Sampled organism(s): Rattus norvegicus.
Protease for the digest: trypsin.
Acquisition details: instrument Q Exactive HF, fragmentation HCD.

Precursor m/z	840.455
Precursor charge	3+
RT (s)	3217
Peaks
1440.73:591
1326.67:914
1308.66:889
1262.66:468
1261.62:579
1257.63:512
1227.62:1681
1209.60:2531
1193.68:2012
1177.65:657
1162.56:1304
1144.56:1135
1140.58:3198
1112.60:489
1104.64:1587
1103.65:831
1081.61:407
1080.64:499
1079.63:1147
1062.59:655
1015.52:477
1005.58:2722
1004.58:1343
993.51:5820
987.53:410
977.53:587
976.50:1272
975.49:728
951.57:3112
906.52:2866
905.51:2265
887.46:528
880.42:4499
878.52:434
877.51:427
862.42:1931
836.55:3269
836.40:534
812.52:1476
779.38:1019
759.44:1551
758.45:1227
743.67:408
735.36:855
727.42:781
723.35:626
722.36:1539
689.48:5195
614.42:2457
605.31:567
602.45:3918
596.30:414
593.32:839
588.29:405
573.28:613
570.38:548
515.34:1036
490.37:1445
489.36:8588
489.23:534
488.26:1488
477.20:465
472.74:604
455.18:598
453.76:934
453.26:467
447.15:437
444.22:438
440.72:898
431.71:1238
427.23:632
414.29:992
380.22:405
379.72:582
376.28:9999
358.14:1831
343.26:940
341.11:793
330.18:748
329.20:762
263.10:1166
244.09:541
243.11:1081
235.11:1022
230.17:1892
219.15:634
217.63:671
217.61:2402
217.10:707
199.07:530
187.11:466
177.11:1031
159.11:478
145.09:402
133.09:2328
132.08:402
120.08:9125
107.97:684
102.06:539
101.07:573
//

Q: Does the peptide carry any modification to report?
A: Yes, it carries a TMT 6/10/11-plex tag on the N-terminus and a TMT 6/10/11-plex tag on K18.

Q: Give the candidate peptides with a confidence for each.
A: [+229.1629]-DFTEGTLFSVNQDFSLIK[+229.1629]
Probability: 0.99

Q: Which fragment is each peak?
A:
| m/z | ion |
|---|---|
| 101.07 | immonium Q |
| 102.06 | immonium E |
| 120.08 | immonium F |
| 159.11 | internal-SV-CO |
| 187.11 | internal-SV |
| 217.10 | internal-FS-H2O |
| 230.17 | whole tag |
| 235.11 | internal-FS |
| 243.11 | internal-NQ |
| 244.09 | internal-QD |
| 263.10 | internal-DF |
| 358.14 | internal-NQD |
| 376.28 | y1 |
| 489.36 | y2 |
| 593.32 | b3 |
| 602.45 | y3 |
| 689.48 | y4 |
| 722.36 | b4 |
| 779.38 | b5 |
| 836.55 | y5 |
| 862.42 | b6-H2O |
| 880.42 | b6 |
| 951.57 | y6 |
| 975.49 | b7-H2O |
| 993.51 | b7 |
| 1062.59 | y7-NH3 |
| 1079.63 | y7 |
| 1140.58 | b8 |
| 1193.68 | y8 |
| 1209.60 | b9-H2O |
| 1227.62 | b9 |
| 1308.66 | b10-H2O |
| 1326.67 | b10 |
| 1440.73 | b11 |

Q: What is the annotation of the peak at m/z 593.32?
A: The signal at m/z 593.32 is annotated b3: the first 3 residues (DFT), charge 1+.

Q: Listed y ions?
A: y1, y2, y3, y4, y5, y6, y7 and y8.

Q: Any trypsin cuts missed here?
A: Count: 0.

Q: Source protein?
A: Cullin-5 (Cul5, Q9JJ31), residues 659 to 676.